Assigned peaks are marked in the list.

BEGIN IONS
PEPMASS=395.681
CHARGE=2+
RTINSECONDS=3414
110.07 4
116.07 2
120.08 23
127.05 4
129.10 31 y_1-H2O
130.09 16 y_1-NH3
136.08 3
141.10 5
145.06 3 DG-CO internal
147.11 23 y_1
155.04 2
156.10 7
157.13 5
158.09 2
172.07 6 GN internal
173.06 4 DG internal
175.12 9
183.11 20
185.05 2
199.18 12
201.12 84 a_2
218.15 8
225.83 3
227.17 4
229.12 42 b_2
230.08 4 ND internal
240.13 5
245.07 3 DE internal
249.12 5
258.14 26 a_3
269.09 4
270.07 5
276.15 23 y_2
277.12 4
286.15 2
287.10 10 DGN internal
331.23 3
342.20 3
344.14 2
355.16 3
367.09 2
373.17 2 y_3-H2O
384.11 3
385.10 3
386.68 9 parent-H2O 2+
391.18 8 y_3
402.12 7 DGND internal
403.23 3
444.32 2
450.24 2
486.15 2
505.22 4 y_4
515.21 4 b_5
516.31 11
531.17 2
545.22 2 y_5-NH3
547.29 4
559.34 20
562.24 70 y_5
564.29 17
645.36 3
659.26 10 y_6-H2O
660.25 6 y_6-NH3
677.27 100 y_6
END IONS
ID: LDGNDEK
P(correct): 99%
Mods: none
Molecular formula: C31H51N9O15
Monoisotopic mass: 789.3505 Da
Share of listed intensity explained: 69%
Backbone bonds with an ion: 6 of 6
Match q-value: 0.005
Protein match: SWI/SNF-related matrix-associated actin-dependent regulator of chromatin subfamily B member 1 (SMARCB1, Q12824)
Species: Homo sapiens
Observed mass: 789.347 Da
Cleavage: one end was not made by the enzyme
Stretches of unproven order: none

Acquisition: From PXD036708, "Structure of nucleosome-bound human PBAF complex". Sample from Homo sapiens. Experimental condition: strain: Expi293F; material: purified recombinant PBAF complex bound to acetylated nucleosome; treatment: DSS cross-linking with ADP-BeF3. Proteins were proteolysed with trypsin. Acquired on Q Exactive with HCD.